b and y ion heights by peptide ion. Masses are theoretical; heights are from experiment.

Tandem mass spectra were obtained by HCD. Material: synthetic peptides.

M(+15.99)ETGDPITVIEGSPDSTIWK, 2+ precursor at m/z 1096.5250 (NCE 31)
277.085 784 <b2>, 333.192 436 <y2>, 378.133 320 <b3>,
547.324 139 <y4>, 550.181 1000 <b5>, 634.356 260 <y5>,
760.318 213 <b7>, 846.436 671 <y7>, 861.366 135 <b8>,
933.468 153 <y8>, 990.489 770 <y9>, 1119.532 597 <y10>,
1232.616 768 <y11>, 1331.684 433 <y12>, 1432.732 629 <y13>,
1642.869 573 <y15>

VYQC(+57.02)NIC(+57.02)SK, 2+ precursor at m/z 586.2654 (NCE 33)
147.113 74 <y1>, 234.145 233 <y2>, 263.139 309 <b2>,
391.198 81 <b3>, 394.175 673 <y3>, 455.199 161 <y7 2+>,
507.260 165 <y4>, 536.731 202 <y8 2+>, 551.228 6 <b4>,
621.302 309 <y5>, 665.271 6 <b5>, 778.355 15 <b6>,
781.333 1000 <y6>, 909.392 783 <y7>, 1072.455 224 <y8>

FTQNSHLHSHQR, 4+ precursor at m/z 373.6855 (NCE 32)
175.119 543 <y1>, 220.622 93 <y3 2+>, 264.138 84 <y4 2+>,
303.178 298 <y2>, 305.495 75 <y7 3+>, 332.667 237 <y5 2+>,
389.209 177 <y6 2+>, 440.236 298 <y3>, 457.739 284 <y7 2+>,
501.255 212 <y8 2+>, 527.268 858 <y4>, 558.276 472 <y9 2+>,
664.327 1000 <y5>, 777.411 410 <y6>